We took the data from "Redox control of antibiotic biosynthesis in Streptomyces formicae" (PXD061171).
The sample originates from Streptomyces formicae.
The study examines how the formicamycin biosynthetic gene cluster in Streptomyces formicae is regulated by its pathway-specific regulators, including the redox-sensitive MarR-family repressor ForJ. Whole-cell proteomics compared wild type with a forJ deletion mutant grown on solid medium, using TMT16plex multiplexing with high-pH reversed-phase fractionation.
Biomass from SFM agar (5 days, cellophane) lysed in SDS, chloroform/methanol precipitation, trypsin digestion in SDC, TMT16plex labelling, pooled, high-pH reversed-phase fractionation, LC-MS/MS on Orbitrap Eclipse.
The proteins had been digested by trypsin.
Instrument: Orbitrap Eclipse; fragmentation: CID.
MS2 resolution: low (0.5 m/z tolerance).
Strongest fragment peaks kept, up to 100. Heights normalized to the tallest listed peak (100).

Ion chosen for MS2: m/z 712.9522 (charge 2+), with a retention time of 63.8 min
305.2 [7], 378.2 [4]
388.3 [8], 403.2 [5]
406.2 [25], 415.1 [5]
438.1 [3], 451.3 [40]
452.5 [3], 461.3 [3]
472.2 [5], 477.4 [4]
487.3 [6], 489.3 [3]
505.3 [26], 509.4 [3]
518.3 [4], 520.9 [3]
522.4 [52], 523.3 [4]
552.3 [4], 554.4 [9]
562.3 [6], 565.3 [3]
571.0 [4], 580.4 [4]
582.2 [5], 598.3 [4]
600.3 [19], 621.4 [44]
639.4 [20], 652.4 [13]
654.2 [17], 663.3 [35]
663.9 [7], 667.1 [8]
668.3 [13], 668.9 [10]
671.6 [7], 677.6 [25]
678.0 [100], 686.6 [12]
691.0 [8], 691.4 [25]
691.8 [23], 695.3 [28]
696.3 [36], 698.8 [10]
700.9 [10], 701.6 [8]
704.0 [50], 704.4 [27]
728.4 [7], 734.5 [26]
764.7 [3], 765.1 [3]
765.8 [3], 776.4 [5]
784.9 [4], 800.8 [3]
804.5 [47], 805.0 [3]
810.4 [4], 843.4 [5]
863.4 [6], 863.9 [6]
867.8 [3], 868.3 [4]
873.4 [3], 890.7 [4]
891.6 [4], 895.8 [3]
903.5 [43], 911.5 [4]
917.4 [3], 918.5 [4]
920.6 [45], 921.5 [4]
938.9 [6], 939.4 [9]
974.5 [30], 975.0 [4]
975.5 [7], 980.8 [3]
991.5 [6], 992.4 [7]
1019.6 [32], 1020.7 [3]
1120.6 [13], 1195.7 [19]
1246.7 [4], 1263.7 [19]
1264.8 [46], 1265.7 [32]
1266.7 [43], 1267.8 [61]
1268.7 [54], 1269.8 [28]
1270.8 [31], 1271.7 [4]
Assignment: (tmtpro)-TVGEIVAK(tmtpro) (almost certain)
PTMs: a TMTpro tag on the N-terminus and a TMTpro tag on K8
Mass error: +0.2 ppm
Bonds covered: 7 of 7
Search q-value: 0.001
Organism: Streptomyces formicae
Observed mass: 1423.890 Da
Matched peaks:
mz,ion
378.2,a1
406.2,b1
451.3,y1
452.5,y1 isotope
477.4,a2
487.3,b2-H2O
505.3,b2
522.4,y2
523.3,y2 isotope
562.3,b3
621.4,y3
691.4,b4
704.0,precursor-H2O 2+
734.5,y4
776.4,a5
804.5,b5
903.5,b6
920.6,y6
921.5,y6 isotope
974.5,b7
1019.6,y7
1020.7,y7 isotope